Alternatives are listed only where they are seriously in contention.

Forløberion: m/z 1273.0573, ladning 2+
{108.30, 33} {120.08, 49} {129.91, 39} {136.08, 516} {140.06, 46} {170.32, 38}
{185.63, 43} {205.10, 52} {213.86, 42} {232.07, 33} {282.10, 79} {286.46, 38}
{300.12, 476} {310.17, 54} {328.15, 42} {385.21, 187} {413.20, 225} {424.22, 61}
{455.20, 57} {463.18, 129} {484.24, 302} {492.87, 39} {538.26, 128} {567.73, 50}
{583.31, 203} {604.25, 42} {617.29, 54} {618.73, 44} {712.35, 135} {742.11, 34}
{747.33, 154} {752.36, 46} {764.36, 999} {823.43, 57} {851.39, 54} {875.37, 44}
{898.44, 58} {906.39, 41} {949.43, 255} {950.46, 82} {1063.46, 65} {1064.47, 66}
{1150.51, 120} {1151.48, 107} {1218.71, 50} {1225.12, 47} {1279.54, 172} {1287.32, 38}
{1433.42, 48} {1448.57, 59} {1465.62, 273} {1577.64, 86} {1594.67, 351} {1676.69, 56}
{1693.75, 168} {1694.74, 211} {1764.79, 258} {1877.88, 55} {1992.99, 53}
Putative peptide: unknown
Observed mass: 2544.100 Da

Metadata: This sample is of Homo sapiens origin. Fragmentation technique: HCD.